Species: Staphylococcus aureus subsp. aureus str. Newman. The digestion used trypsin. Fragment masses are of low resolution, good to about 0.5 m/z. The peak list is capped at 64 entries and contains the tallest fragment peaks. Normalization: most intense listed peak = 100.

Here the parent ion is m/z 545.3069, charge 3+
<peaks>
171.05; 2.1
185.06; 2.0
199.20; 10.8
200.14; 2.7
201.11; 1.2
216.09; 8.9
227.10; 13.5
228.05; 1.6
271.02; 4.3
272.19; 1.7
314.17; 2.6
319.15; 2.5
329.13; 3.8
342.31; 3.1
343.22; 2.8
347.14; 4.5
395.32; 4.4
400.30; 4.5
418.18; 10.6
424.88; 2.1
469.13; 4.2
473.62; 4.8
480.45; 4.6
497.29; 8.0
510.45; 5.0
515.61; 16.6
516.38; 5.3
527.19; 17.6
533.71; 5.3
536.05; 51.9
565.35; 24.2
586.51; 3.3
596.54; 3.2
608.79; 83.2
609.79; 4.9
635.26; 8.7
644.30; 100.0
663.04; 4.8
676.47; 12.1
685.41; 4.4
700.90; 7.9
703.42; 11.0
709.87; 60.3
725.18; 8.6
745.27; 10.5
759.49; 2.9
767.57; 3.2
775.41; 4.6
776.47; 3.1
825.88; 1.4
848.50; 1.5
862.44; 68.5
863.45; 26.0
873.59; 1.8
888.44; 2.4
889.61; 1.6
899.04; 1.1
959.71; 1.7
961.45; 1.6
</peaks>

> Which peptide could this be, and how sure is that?
SGAMASVAPIISEVK(+8)R(+10) [99%]

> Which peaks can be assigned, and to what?
185.06 = y1 | 216.09 = b3 | 347.14 = b4 | 418.18 = b5 | 480.45 = y8^2+ | 497.29 = y14^3+ | 515.61 = y9^2+ | 565.35 = y10^2+ | 608.79 = y11^2+ | 644.30 = y12^2+ | 709.87 = y13^2+ | 725.18 = b15^2+ | 745.27 = y14^2+ | 862.44 = y7 | 863.45 = y7 isotope

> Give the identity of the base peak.
At m/z 644.30 the ion is y12^2+, which denotes the last 12 residues (ASVAPIISEVKR), charge 2+.

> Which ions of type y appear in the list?
y1, y7, y8, y9, y10, y11, y12, y13 and y14.